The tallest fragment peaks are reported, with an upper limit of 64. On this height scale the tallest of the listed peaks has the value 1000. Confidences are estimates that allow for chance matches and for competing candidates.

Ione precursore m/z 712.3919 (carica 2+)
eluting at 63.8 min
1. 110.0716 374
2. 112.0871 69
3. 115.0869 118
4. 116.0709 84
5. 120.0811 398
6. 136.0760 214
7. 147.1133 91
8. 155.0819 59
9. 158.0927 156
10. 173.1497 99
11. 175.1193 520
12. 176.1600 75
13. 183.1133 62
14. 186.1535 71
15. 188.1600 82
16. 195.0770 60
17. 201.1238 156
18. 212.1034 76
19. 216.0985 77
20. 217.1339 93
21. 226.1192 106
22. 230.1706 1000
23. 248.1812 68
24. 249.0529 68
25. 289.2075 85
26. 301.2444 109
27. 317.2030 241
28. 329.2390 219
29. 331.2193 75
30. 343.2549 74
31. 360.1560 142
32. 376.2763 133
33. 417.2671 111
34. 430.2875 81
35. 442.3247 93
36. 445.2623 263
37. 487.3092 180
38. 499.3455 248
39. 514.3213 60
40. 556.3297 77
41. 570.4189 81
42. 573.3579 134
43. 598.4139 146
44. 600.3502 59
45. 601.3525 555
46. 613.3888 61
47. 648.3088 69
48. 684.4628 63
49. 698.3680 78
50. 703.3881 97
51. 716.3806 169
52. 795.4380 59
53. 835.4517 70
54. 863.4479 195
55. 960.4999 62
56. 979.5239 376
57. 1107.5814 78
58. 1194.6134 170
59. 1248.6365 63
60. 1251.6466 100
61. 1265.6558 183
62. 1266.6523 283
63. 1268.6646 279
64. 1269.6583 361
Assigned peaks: Imm-R-NH3 = 112.0871; Imm-F = 120.0811; y1-NH3 = 158.0927; y1 = 175.1193; tag ion = 230.1706; a1 = 289.2075; b1 = 317.2030; a2 = 417.2671; b2 = 445.2623; a3 = 514.3213; b5-H2O = 698.3680; precursor-H2O 2+ = 703.3881; b5 = 716.3806; y7 = 795.4380; a6 = 835.4517; b6 = 863.4479; y9 = 979.5239; y10 = 1107.5814
Call: [TMT6plex]-SQPSSFLSSVR
Estimated probability: 99%
Other contenders: n/a
Elemental formula: C59[13C]4H103N16[15N]O20; Monoisotopic mass: 1422.7670 Da; Error: +1.6 ppm; Bond coverage: 6 of 10; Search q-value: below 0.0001; Precursor neutral mass: 1422.769 Da; Residues whose order the peaks leave open: P3-S4, L7-V10

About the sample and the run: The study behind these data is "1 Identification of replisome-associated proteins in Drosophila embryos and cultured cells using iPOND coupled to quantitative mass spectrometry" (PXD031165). Sample origin: Drosophila melanogaster. Conditions of this sample: extract: iPOND streptavidin pull-down of EdU-labelled nascent chromatin; multiplexed conditions: EdU pulse and thymidine chase replicates. Proteins were subjected to digestion with trypsin. For these spectra the fragmentation method was HCD.